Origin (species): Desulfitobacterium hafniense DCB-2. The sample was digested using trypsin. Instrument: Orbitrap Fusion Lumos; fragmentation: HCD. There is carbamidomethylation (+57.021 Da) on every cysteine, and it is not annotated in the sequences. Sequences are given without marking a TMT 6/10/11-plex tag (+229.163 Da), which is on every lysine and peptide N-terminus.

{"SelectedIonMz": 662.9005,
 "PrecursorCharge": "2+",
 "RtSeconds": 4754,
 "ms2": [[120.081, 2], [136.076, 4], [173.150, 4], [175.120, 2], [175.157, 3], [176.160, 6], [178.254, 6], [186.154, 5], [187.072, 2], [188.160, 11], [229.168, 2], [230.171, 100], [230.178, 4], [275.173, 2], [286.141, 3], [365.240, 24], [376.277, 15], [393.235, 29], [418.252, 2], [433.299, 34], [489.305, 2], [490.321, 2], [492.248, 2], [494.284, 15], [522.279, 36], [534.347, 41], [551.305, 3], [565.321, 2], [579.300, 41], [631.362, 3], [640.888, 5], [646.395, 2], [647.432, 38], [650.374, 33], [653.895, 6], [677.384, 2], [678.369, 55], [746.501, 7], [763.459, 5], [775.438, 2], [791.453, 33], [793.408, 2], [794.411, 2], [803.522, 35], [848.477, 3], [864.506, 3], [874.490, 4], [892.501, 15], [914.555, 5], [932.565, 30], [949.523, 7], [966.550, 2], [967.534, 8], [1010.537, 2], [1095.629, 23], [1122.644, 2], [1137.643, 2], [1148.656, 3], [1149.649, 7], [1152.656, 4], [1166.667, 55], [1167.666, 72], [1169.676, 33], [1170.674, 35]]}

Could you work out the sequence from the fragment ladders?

The precursor m/z of 662.9005 at charge 2+ translates to a neutral mass of 1323.786 Da.

The y ions, taken from the C-terminus, build up from water plus a proton (19.018):
y1 376.277: +357.259 = K(+229.16)
y2 433.299: +57.022 = G
y3 534.347: +101.048 = T
y4 647.432: +113.085 = L/I
y5 746.501: +99.069 = V
y6 803.522: +57.021 = G
y7 932.565: +129.043 = E
Last y ion to whole peptide (MH+): 392.23 = Y with the terminal +229.16

For the b series, read from the N-terminus and start from a proton (1.007):
b1 393.235: +392.228 = Y with the terminal +229.16
b2 522.279: +129.044 = E
b3 579.300: +57.021 = G
b4 678.369: +99.069 = V
b5 791.453: +113.084 = L/I
b6 892.501: +101.048 = T
b7 949.523: +57.022 = G
MH+ minus water minus the last b ion: 357.26 = K(+229.16)

The peptide comes out as YEGVLTGK, calculated mass 1323.780 Da. Caveat: nothing in these steps tells L from I.

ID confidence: 0.99
Fragment ions:
376.277 → y1+
433.299 → y2+
534.347 → y3+
647.432 → y4+
746.501 → y5+
803.522 → y6+
932.565 → y7+
393.235 → b1+
522.279 → b2+
579.300 → b3+
678.369 → b4+
791.453 → b5+
892.501 → b6+
949.523 → b7+
914.555 → y7-H2O+
874.490 → b6-H2O+
365.240 → a1+
494.284 → a2+
551.305 → a3+
650.374 → a4+
763.459 → a5+
864.506 → a6+
653.895 → p-H2O++
187.072 → internal-EG
286.141 → internal-EGV
136.076 → imm(Y)
230.171 → tag ion